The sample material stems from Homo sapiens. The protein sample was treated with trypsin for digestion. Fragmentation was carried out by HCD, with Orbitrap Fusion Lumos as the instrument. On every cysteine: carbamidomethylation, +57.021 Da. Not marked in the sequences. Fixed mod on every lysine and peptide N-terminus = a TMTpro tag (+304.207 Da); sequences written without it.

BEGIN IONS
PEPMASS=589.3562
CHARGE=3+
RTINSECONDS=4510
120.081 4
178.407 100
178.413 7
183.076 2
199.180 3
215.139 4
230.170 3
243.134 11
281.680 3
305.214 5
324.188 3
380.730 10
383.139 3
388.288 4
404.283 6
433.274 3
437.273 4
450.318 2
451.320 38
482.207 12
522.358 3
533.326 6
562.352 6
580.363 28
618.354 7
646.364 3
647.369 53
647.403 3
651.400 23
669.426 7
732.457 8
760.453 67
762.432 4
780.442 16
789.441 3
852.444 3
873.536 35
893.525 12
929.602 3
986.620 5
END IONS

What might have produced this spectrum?
1. VENLLLEAEK: 0.99

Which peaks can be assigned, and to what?
215.139: internal-LE-CO
243.134: internal-LE
281.680: y2-H2O++
305.214: cleaved tag
404.283: b1
451.320: y1
533.326: b2
562.352: y2-H2O
580.363: y2
647.369: b3
651.400: y3
732.457: a4
760.453: b4
762.432: y4-H2O
780.442: y4
873.536: b5
893.525: y5
986.620: b6

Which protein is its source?
Rho-associated protein kinase 2 (ROCK2, O75116), residues 750 to 759.

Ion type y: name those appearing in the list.
y1, y2, y3, y4 and y5.